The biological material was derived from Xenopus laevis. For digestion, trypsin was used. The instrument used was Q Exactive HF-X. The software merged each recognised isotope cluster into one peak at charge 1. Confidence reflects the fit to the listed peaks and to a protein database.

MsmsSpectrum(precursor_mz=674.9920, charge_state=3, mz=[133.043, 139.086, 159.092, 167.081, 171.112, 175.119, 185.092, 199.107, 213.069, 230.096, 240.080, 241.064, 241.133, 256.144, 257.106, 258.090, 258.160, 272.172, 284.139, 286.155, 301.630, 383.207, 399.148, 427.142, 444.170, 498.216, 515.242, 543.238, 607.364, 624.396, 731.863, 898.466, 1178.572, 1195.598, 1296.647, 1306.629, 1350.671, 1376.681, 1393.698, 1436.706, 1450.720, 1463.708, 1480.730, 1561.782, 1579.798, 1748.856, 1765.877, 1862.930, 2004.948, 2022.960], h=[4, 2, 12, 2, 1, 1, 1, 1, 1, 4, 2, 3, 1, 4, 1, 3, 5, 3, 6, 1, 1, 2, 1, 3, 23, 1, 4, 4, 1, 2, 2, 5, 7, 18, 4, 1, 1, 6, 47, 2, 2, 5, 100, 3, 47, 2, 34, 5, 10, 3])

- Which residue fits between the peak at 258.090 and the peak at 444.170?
  Gap 186.080: tryptophan (W), residue mass 186.079.

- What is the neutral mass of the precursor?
  The expression (m/z − 1.00728) × 3 evaluates to 2021.954 Da.

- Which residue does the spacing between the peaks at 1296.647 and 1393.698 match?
  gap=97.051; residue=proline (P); residue mass=97.053

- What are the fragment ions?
  a1 (133.043), imm(W) (159.092), internal SP-H2O (167.081), internal PT-CO (171.112), y1 (175.119), internal SP (185.092), internal PT (199.107), a2 (230.096), b2-H2O (240.080), internal PW-CO (256.144), b2 (258.090), internal WV-CO (258.160), y2 (272.172), internal PW (284.139), internal WV (286.155), internal PWV (383.207), b3 (444.170), a4 (515.242), b4 (543.238), y5-NH3 (607.364), y5 (624.396), y13-H2O++ (731.863), y7 (898.466), y10-NH3 (1178.572), y10 (1195.598), y11 (1296.647), y12-NH3 (1376.681), y12 (1393.698), y13-NH3 (1463.708), y13 (1480.730), y14-H2O (1561.782), y14 (1579.798), y15-NH3 (1748.856), y15 (1765.877), y16 (1862.930), precursor (2022.960)

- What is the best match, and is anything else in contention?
  C[Carbamidomethyl]PWVSPTPAENC[Carbamidomethyl]PVRPR (prob. 99%)